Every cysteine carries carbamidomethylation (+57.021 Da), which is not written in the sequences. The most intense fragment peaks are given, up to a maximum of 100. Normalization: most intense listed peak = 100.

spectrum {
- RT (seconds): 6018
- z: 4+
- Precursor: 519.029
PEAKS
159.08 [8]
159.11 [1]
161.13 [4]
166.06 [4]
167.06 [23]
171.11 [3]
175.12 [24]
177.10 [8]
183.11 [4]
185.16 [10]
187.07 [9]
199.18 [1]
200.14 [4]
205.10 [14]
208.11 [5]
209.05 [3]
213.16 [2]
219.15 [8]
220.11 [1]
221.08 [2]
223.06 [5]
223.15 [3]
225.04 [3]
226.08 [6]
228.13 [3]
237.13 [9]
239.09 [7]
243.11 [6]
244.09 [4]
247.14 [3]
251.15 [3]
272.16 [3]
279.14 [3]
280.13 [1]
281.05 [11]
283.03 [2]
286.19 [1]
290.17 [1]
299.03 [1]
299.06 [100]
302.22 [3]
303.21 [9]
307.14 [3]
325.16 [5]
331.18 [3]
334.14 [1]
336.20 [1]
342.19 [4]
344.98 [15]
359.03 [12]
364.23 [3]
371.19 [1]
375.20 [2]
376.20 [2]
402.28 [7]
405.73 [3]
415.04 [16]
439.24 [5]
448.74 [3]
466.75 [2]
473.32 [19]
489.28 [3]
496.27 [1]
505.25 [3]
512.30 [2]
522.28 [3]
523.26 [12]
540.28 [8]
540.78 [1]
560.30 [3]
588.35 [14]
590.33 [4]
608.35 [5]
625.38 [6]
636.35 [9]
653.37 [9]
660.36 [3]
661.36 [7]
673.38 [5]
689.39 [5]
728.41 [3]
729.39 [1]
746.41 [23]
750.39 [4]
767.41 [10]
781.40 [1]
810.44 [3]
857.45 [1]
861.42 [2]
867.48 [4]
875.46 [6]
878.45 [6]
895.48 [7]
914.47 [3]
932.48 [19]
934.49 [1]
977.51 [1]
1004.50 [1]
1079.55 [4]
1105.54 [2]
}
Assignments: y1 at 175.12 | y2 at 303.21 | y3 at 402.28 | y4 at 473.32 | y5 at 588.35 | y6 at 689.39 | y7 at 746.41 | y8 at 875.46 | y9 at 932.48 | y9++ at 466.75 | y10 at 1079.55 | b3 at 342.19 | b4 at 439.24 | b5 at 540.28 | b6 at 653.37 | b7 at 767.41 | b8 at 895.48 | y2-NH3 at 286.19 | y7-H2O at 728.41 | y7-NH3 at 729.39 | y8-H2O at 857.45 | y9-H2O at 914.47 | b3-NH3 at 325.16 | b5-H2O at 522.28 | b5-NH3 at 523.26 | b6-NH3 at 636.35 | b7-NH3 at 750.39 | b7-H2O++ at 375.20 | b8-NH3 at 878.45 | b9-NH3 at 977.51 | a5 at 512.30 | a6 at 625.38 | a8 at 867.48 | int. GEG-H2O at 226.08 | int. GEG at 244.09 | int. FGE at 334.14
Hits:
1. QGRPTINQVFGEGTDAVKR [0.99]
Chemical formula: C88H145N29O29; Share of listed intensity explained: 39%; Species: Mus musculus; Residues the ladder does not order: Q1-R3

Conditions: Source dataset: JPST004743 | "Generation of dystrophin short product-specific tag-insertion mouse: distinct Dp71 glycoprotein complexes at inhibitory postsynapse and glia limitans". The sample material stems from Mus musculus. Peptides were generated by digestion with trypsin. Peptides were fragmented with HCD and the spectra were recorded on Q Exactive.